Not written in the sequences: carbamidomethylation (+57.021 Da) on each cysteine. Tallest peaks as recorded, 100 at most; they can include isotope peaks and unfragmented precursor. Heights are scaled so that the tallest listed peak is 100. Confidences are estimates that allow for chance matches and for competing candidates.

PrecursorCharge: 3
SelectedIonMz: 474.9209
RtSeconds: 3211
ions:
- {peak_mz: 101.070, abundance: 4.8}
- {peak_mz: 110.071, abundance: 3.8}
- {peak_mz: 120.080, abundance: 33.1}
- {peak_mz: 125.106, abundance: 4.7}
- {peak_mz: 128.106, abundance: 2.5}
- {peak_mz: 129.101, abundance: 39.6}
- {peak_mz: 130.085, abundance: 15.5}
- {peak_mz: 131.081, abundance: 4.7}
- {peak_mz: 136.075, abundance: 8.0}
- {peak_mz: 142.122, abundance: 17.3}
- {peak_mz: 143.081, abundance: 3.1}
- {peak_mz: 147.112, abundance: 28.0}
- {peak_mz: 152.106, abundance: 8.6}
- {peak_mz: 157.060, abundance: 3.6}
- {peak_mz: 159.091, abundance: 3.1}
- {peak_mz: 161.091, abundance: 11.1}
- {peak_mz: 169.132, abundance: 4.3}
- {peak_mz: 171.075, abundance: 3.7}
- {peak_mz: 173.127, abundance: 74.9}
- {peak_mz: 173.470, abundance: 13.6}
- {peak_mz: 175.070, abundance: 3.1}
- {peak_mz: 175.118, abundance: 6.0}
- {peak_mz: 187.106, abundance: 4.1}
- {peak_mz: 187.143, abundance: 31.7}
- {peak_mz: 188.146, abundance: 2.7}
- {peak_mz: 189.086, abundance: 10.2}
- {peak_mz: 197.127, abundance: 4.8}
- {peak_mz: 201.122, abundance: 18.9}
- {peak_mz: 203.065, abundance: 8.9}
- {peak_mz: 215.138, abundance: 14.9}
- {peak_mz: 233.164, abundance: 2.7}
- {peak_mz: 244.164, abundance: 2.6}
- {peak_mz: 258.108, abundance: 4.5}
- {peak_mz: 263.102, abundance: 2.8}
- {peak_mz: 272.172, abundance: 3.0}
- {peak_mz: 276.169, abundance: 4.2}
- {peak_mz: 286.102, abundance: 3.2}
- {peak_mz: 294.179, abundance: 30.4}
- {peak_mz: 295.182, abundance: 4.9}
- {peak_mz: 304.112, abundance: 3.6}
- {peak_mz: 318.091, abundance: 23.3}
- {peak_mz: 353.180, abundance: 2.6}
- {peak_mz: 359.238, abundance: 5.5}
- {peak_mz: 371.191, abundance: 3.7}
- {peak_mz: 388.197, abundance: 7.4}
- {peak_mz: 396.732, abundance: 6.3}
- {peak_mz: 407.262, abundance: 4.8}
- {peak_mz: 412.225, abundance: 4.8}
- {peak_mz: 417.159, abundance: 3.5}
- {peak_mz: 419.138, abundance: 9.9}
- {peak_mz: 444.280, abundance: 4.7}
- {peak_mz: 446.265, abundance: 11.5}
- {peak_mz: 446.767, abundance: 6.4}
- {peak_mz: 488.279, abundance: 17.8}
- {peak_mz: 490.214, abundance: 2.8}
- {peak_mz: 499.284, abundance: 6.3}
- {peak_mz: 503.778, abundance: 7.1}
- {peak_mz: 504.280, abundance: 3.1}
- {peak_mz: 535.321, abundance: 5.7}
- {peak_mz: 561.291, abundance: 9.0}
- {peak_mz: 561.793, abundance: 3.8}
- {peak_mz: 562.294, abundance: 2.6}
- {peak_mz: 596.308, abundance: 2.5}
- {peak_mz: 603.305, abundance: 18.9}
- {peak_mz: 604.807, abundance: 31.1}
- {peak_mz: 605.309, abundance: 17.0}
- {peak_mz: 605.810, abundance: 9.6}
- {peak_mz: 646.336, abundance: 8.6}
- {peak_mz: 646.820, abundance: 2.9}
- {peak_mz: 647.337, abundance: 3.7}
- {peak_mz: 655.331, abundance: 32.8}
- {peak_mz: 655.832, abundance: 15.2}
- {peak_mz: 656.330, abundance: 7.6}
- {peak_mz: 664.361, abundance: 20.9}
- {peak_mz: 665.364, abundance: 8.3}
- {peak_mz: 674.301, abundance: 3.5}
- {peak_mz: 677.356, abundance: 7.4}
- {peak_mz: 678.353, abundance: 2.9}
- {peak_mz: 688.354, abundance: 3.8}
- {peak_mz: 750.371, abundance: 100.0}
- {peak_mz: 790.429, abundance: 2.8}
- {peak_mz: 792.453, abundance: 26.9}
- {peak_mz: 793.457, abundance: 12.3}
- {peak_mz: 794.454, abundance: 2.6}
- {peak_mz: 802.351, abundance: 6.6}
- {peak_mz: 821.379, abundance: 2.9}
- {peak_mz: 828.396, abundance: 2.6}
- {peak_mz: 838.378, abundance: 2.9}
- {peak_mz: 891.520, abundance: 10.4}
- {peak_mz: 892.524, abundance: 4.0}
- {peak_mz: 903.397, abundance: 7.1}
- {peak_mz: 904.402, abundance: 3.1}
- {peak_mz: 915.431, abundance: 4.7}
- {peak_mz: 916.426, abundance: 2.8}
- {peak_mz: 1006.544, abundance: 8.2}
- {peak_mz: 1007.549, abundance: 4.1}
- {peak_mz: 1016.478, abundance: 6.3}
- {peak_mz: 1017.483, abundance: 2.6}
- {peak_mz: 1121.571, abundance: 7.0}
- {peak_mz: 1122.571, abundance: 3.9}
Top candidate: LTSDDVKEQIFK, probability 99%
Modifications: none
Precursor mass error: +0.5 ppm
Matched intensity: 55%
Cleavages seen: 11 of 11
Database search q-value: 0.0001
Peak assignments:
  147.112 y1
  294.179 y2
  407.262 y3
  535.321 y4
  664.361 y5
  792.453 y6
  396.732 y6 2+
  891.520 y7
  446.265 y7 2+
  1006.544 y8
  503.778 y8 2+
  1121.571 y9
  561.291 y9 2+
  604.807 y10 2+
  655.331 y11 2+
  215.138 b2
  1016.478 b9
  129.101 y1-H2O
  130.085 y1-NH3
  276.169 y2-H2O
  646.820 y11-NH3 2+
  197.127 b2-H2O
  371.191 b7-H2O 2+
  187.143 a2
  286.102 internal TSD-H2O
  304.112 internal TSD
  318.091 internal SDD
  417.159 internal SDDV
  419.138 internal TSDD
  499.284 internal KEQI
  101.070 Imm-Q
  120.080 Imm-F
  188.146 a2 isotope
  295.182 y2 isotope
  446.767 y7 2+ isotope
  504.280 y8 2+ isotope
  561.793 y9 2+ isotope
  562.294 y9 2+ 2nd isotope
  605.309 y10 2+ isotope
  605.810 y10 2+ 2nd isotope
  655.832 y11 2+ isotope
  656.330 y11 2+ 2nd isotope
  665.364 y5 isotope
  793.457 y6 isotope
  794.454 y6 2nd isotope
  892.524 y7 isotope
  1007.549 y8 isotope
  1017.483 b9 isotope
  1122.571 y9 isotope
Probable second peptide in the scan: TVFDEAIR, 2+, precursor 475.75. Ions: y1 175.118, b2 201.122, y3 359.238, y4 488.279, y5 603.305, y6 750.371

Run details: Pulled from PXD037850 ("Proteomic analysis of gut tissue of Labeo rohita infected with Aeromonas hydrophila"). Organism of origin: Labeo rohita. Recorded for this sample: material: intestine tissue; treatment: vehicle (PBS injection); time: 48 hours post infection. Proteins were cut into peptides with trypsin. Precursors were fragmented using HCD; instrument: Orbitrap Fusion.